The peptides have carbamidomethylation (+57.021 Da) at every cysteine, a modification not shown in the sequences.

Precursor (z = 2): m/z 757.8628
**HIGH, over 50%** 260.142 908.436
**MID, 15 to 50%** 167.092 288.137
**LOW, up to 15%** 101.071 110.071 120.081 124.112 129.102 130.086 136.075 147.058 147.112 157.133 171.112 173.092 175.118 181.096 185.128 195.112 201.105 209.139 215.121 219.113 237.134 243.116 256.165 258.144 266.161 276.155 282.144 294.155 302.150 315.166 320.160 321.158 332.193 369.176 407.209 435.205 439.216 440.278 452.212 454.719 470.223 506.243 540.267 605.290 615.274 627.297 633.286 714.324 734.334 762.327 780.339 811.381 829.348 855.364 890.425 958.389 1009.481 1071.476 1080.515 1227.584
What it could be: {"(+43.01)-MLFATPPSSTYEK": "99%"}
Precursor mass error: -0.8 ppm; Bond coverage: 11 of 12; From protein: Regulator of microtubule dynamics protein 1 (RMDN1, Q96DB5); Position in protein: 231-243
Fragment matches: 260.142 a2; 908.436 y8; 288.137 b2; 811.381 y7; 120.081 immonium F; 129.102 y1-H2O; 147.058 a1; 435.205 b3; 136.075 immonium Y; 147.112 y1; 1009.481 y9; 890.425 y8-H2O; 130.086 y1-NH3; 1227.584 y11; 258.144 y2-H2O; 627.297 y5; 470.223 int(PPSST); 1080.515 y10; 219.113 int(FA); 633.286 int(PPSSTY); 282.144 int(PPS); 320.160 int(FAT); 369.176 int(PPSS); 714.324 y6; 540.267 y4; 506.243 b4; 454.719 y8²⁺; 276.155 y2; 302.150 int(FAT-H2O); 173.092 int(AT); 407.209 a3; 605.290 y11-H2O²⁺; 439.216 y3; 195.112 int(PP)

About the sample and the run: Organism: Homo sapiens. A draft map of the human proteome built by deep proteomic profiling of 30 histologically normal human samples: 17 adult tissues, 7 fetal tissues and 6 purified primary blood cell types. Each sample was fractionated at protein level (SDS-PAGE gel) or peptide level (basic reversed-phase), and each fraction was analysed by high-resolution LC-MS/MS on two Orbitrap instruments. Conditions of this sample: clinical group: histologically normal; time: fetal; material: heart; extract: SDS-PAGE gel protein fractionation; method: gel fractionation, LTQ Orbitrap Velos; fraction: 19. Protein cleavage by trypsin. Method used for fragmentation: HCD.